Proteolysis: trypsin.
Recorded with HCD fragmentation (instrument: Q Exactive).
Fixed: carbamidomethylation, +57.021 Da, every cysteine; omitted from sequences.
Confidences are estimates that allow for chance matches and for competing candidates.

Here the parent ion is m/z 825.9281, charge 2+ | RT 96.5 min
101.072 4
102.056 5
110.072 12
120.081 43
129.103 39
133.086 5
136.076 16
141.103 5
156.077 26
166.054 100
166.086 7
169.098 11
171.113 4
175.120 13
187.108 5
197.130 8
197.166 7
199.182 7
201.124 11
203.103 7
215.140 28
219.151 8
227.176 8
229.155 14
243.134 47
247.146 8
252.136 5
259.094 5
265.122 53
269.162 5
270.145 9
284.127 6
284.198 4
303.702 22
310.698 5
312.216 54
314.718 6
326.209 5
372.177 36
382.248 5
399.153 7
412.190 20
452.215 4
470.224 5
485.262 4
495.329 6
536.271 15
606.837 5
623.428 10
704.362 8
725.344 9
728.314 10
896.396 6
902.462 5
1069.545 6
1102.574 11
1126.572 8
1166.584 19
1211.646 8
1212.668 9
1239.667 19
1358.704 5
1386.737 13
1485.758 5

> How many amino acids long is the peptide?
It contains 14 residues.

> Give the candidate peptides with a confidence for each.
LEELPTRTEGIFVM[Oxidation] - almost certain

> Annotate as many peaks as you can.
166.054 y1
265.122 y2
412.190 y3
1166.584 y10
243.134 b2
372.177 b3
485.262 b4
1069.545 b9
1126.572 b10
1239.667 b11
1386.737 b12
201.124 y2-CH4SO
215.140 a2
171.113 internal-GI
219.151 internal-FV-CO
247.146 internal-FV
259.094 internal-EE
102.056 imm(E)
120.081 imm(F)